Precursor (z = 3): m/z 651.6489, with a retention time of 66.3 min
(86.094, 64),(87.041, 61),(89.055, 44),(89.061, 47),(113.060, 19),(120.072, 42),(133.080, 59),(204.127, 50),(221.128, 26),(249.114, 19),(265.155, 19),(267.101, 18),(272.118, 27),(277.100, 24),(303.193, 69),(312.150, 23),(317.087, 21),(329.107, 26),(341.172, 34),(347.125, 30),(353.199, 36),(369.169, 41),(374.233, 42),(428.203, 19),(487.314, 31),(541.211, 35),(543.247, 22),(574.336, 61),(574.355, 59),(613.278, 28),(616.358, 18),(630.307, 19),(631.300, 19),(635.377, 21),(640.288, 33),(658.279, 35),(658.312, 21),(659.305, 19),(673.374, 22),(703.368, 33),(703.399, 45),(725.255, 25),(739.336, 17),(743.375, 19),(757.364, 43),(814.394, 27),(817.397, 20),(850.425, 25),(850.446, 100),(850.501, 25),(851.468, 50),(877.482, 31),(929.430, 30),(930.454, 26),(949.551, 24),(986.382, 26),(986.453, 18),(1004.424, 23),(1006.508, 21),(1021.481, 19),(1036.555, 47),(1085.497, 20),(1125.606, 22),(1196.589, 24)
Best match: unassigned
Observed mass: 1951.925 Da

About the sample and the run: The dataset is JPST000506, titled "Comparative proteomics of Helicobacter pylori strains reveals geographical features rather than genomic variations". Recorded for this sample: organism: Helicobacter pylori. The enzyme used for digestion was trypsin.